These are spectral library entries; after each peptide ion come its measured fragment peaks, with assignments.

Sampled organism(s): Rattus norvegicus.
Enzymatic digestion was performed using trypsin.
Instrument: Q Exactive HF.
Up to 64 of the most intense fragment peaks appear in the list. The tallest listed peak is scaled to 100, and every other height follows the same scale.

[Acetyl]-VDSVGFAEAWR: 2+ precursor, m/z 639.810
[
(110.071, 1.15)
(114.091, 19.80) = a1
(120.081, 5.16) = imm(F)
(142.086, 22.71) = b1
(157.061, 1.35)
(158.045, 1.33)
(158.092, 2.21) = y1-NH3
(159.092, 3.75) = imm(W)
(159.113, 4.38) = SV-CO internal
(175.071, 4.98) = DS-CO internal
(175.119, 11.71) = y1
(177.102, 1.68) = GF-CO internal
(185.056, 9.78) = DS-H2O internal
(187.108, 1.21) = SV internal
(201.087, 1.82) = AE internal
(203.066, 3.20) = DS internal
(205.097, 1.88) = GF internal
(256.129, 3.82)
(257.113, 18.47) = b2
(258.124, 2.40) = AW internal
(272.124, 2.24) = AEA internal
(276.134, 2.56) = GFA internal
(284.124, 2.82)
(298.143, 1.63)
(316.150, 5.94) = a3
(326.135, 31.91) = b3-H2O
(344.145, 10.68) = b3
(344.172, 5.49) = y2-NH3
(359.156, 1.55) = DSVG internal
(361.198, 3.96) = y2
(397.209, 2.58)
(405.177, 1.83) = GFAE internal
(415.207, 2.58) = y3-NH3
(425.203, 6.99) = b4-H2O
(432.235, 10.58) = y3
(443.215, 2.03) = b4
(451.320, 2.46)
(476.214, 1.65)
(489.335, 1.02)
(500.235, 3.36) = b5
(561.278, 7.01) = y4
(632.315, 16.41) = y5
(676.384, 1.06)
(779.383, 15.91) = y6
(801.369, 1.10)
(818.393, 1.25) = y7-H2O
(819.378, 2.80) = y7-NH3
(836.404, 100.00) = y7
(935.473, 11.96) = y8
(1022.505, 6.65) = y9
(1119.520, 1.27) = y10-H2O
(1137.532, 7.12) = y10
]
Assignment confidence: 99%

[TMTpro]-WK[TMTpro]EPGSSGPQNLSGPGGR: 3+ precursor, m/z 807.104
[
(175.119, 2.11) = y1
(230.170, 4.91)
(232.177, 1.42)
(233.180, 1.68)
(305.214, 2.99) = intact tag
(369.188, 1.51) = y4-NH3
(386.215, 2.63) = y4
(426.210, 1.63) = y5-NH3
(443.236, 4.50) = y5
(463.299, 2.05) = a1
(491.294, 4.77) = b1
(530.268, 5.88) = y6
(643.352, 3.48) = y7
(740.368, 1.38) = y8-NH3
(757.395, 4.03) = y8
(763.462, 1.80)
(766.471, 1.52)
(768.476, 2.36)
(892.502, 4.82)
(895.513, 1.89)
(896.515, 1.97)
(897.519, 4.97)
(923.595, 3.95) = b2
(982.508, 5.92) = y10
(1024.644, 3.57) = a3
(1039.527, 6.99) = y11
(1052.638, 16.35) = b3
(1126.560, 6.07) = y12
(1206.711, 2.02) = b5
(1213.593, 3.29) = y13
(1270.615, 3.75) = y14
(1293.744, 3.55) = b6
(1350.644, 2.53) = y15-NH3
(1367.667, 38.84) = y15
(1380.776, 3.12) = b7
(1437.799, 5.50) = b8
(1496.709, 7.71) = y16
(1662.910, 3.31) = b10
(1768.877, 1.75)
(1772.893, 1.84)
(1776.950, 4.80) = b11
(1890.034, 2.56) = b12
(1929.011, 7.98) = y17
(1977.069, 1.41) = b13
(2033.012, 2.09)
(2080.005, 1.40)
(2098.021, 7.70)
(2104.046, 3.18)
(2107.056, 1.73)
(2108.058, 6.93)
(2115.088, 4.76)
(2187.125, 2.42)
(2189.133, 5.18)
(2228.143, 2.84) = b17-NH3
(2232.157, 1.38)
(2241.139, 7.50)
(2245.156, 11.28)
(2258.159, 41.53)
(2263.175, 81.84)
(2289.169, 4.41)
(2292.173, 1.84)
(2322.276, 3.83)
(2401.278, 9.35)
(2418.292, 100.00)
]
Assignment confidence: 99%

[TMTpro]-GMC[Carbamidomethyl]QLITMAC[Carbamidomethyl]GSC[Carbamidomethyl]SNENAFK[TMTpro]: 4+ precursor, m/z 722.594
[
(110.071, 6.45)
(116.016, 3.73)
(120.081, 14.28) = imm(F)
(157.097, 2.92)
(197.129, 3.67) = IT-H2O internal
(198.087, 4.55)
(205.101, 4.05) = TM-CO internal
(215.139, 3.19) = IT internal
(226.082, 2.42) = NE-H2O internal
(230.170, 4.46)
(232.075, 2.31) = AC[Carbamidomethyl] internal
(233.096, 4.56) = TM internal
(244.093, 2.66) = NE internal
(258.145, 2.34)
(287.081, 3.22) = C[Carbamidomethyl]GS-H2O internal
(289.097, 6.15) = C[Carbamidomethyl]Q internal
(304.133, 2.32) = TMA internal
(305.092, 4.50) = C[Carbamidomethyl]GS internal
(305.215, 5.77) = intact tag
(310.213, 3.58)
(323.225, 4.77)
(362.113, 2.45) = C[Carbamidomethyl]SN internal
(362.236, 6.13) = b1
(388.289, 4.34)
(401.168, 2.60)
(450.318, 2.25)
(451.320, 54.49) = y1
(493.277, 28.78) = b2
(510.303, 7.66)
(562.298, 6.95)
(597.386, 2.22)
(598.389, 61.38) = y2
(625.313, 2.40) = a3
(653.307, 13.54) = b3
(669.426, 23.46) = y3
(670.334, 11.43)
(690.356, 11.15)
(753.370, 6.77) = a4
(766.443, 3.95) = y4-NH3
(775.412, 2.31)
(780.362, 2.70)
(781.366, 100.00) = b4
(783.469, 19.29) = y4
(820.288, 2.28)
(840.510, 2.20)
(866.276, 2.52)
(866.455, 8.62) = a5
(894.448, 72.56) = b5
(912.511, 7.57) = y5
(963.294, 2.48)
(980.319, 2.25)
(1007.533, 23.73) = b6
(1026.554, 5.77) = y6
(1090.571, 19.81) = b7-H2O
(1096.560, 2.80) = y7-NH3
(1108.581, 24.91) = b7
(1113.586, 6.34) = y7
(1221.610, 4.79) = b8-H2O
(1273.619, 2.80) = y8
(1304.606, 18.27)
(1310.659, 3.77) = b9
(1400.646, 2.31) = y10-NH3
(1417.672, 3.10) = y10
(2166.338, 3.11)
]
Assignment confidence: 99%